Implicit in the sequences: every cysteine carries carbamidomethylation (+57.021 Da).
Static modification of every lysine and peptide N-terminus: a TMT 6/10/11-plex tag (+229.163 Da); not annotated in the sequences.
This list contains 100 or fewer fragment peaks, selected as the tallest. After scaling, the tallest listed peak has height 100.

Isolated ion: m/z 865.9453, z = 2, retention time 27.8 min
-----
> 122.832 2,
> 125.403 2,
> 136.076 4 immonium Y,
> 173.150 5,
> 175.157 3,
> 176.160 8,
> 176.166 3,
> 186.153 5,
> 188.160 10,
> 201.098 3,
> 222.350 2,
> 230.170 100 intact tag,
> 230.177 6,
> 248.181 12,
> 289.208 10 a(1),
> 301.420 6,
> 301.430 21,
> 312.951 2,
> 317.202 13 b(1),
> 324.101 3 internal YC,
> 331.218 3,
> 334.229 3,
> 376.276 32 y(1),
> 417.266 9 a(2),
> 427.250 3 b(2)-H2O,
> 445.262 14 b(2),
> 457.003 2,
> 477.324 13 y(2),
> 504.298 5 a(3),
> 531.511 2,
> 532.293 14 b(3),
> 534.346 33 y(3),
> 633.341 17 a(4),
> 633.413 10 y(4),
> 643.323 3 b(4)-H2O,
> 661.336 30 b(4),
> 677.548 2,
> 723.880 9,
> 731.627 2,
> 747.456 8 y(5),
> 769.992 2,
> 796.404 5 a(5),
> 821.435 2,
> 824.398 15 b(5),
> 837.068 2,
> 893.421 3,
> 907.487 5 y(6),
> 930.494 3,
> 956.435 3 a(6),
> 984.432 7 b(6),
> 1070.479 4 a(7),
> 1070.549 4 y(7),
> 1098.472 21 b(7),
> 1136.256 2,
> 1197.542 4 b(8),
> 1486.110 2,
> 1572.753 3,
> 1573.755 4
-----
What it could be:
- SQSEYCNVGTK 99%
Molecular formula: C67[13C]8H121N17[15N]2O25S | Calculated mass: 1729.8711 Da | Error: +2.9 ppm | Share of listed intensity explained: 74% | Bond coverage: 10 of 10 | Protein's organism: Mus musculus | Precursor neutral mass: 1729.876 Da

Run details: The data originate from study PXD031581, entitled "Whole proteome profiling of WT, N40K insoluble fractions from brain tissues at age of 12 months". The sample comes from Mus musculus. Sample details: run type: fraction series; material: hippocampus; time: 12 months of age; extract: RIPA-insoluble fraction (8 M urea, 2% SDS); tmt mix: wild type and N40K transgenic; fraction: 36. Proteolytic enzyme: trypsin. For these measurements the instrument was Q Exactive HF and fragmentation was done by HCD.